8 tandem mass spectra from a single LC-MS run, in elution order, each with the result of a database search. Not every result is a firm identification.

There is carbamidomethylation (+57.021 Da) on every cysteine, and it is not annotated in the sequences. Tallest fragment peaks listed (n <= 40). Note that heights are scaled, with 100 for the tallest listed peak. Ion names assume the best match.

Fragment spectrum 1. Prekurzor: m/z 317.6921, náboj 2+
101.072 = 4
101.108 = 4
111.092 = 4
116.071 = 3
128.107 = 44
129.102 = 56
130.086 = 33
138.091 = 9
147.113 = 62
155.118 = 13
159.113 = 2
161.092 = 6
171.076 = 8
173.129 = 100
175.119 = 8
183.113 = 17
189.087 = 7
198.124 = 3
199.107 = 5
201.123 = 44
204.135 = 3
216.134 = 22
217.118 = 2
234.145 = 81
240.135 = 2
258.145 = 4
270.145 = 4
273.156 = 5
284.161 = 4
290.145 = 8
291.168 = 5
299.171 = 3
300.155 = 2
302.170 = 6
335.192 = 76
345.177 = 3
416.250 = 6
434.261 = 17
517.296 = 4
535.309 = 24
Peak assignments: no ion series assigned
Rank 1: no confident match

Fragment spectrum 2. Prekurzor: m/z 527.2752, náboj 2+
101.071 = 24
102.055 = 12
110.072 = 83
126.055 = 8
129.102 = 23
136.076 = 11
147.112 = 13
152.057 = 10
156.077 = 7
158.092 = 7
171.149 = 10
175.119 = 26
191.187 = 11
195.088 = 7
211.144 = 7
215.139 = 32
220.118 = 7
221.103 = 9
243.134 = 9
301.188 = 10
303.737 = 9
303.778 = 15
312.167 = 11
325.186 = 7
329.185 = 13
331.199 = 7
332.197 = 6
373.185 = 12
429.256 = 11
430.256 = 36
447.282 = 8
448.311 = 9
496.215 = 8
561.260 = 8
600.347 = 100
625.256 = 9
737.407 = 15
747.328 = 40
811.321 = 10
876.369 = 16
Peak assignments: Q immonium (101.071), H immonium (110.072), y(1)-NH3+ (158.092), y(1)+ (175.119), PIN internal (325.186), y(3)-NH3+ (373.185), y(5)+ (600.347), y(6)+ (737.407)
Rank 1: TSQHPINTR (moderate)

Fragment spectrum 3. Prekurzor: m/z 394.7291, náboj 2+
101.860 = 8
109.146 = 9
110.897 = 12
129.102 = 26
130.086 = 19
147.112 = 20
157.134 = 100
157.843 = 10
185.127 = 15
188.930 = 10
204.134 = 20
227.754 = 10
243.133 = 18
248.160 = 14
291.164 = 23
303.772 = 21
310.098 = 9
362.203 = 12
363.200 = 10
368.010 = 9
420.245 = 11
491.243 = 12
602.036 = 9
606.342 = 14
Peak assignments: y(1)-H2O+ (129.102), y(1)-NH3+ (130.086), y(1)+ (147.112), a(2)+ (157.134), b(2)+ (185.127), LE internal (243.133), y(2)+ (248.160), y(3)+ (362.203), y(4)+ (491.243)
Rank 1: LALENTK (low); or LALADTGK (very low)
More than one peptide fits the precursor and some of the fragments.

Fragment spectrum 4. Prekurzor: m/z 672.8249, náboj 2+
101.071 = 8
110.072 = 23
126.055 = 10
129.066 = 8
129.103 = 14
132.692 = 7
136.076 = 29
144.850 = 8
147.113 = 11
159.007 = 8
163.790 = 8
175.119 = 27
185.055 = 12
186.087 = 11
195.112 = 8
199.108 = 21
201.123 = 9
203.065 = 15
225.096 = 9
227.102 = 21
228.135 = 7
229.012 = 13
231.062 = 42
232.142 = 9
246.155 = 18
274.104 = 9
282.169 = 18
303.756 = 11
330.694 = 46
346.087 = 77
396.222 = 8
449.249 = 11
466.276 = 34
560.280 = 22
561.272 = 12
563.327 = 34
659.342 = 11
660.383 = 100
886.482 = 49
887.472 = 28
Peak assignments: y(1)+ (175.119), PP internal (195.112), PE-CO internal (199.108), a(2)+ (203.065), PE internal (227.102), b(2)+ (231.062), y(6)++ (330.694), b(3)+ (346.087), y(4)-NH3+ (449.249), y(4)+ (466.276), y(5)+ (563.327), y(6)+ (660.383), y(8)+ (886.482)
Rank 1: DDDIPEPPPPPR (very high)

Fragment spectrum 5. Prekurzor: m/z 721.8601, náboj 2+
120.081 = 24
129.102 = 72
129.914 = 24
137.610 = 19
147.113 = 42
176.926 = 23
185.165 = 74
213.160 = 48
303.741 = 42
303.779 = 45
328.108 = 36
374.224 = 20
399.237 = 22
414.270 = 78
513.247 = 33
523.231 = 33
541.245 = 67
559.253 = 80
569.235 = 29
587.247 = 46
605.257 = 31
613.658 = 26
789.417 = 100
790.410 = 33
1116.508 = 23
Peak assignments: y(1)-H2O+ (129.102), y(1)+ (147.113), a(2)+ (185.165), b(2)+ (213.160), y(4)+ (414.270), y(7)+ (789.417), y(10)+ (1116.508)
Rank 1: VLNPDDPYDGPIK (high)

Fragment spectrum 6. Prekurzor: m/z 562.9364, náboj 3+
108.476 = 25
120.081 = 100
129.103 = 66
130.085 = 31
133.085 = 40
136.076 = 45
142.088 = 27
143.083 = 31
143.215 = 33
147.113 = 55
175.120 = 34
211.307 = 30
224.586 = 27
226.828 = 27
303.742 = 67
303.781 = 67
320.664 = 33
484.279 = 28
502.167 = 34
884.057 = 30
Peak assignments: no ion series assigned
Rank 1: unidentified

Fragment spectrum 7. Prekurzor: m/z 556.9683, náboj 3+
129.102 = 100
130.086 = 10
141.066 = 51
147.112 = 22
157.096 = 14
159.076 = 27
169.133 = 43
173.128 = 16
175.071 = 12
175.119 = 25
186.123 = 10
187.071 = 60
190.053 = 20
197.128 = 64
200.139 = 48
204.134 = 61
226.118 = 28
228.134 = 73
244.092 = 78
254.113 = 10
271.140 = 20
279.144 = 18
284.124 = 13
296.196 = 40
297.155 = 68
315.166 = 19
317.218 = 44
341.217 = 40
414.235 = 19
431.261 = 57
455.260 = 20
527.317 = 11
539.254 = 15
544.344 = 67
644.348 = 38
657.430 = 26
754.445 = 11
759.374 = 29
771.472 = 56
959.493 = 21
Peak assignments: a(2)+ (175.071), y(1)+ (175.119), b(3)-H2O+ (284.124), y(6)+ (644.348), y(7)+ (759.374), y(9)+ (959.493)
Rank 1: DSVPVVISLDGNQAVR (high)

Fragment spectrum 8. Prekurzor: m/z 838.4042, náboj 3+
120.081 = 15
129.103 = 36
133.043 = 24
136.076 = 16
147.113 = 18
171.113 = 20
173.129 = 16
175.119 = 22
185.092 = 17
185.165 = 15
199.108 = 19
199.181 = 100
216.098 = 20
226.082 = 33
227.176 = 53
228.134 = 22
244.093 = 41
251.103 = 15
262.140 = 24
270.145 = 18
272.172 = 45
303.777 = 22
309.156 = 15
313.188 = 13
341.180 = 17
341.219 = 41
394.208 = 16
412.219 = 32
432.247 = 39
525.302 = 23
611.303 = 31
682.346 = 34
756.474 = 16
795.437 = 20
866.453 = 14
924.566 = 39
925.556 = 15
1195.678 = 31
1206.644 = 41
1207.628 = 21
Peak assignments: no ion series assigned
Rank 1: not identified

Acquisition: The analysed material came from Drosophila melanogaster. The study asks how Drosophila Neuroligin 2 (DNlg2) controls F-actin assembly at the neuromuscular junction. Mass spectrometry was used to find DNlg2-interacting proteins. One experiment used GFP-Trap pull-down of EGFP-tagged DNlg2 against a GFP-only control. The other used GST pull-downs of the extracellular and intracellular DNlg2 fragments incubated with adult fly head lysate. Experimental condition: extract: affinity pull-down. The peptides result from digestion with trypsin. Fragmentation: HCD; instrument: Q Exactive.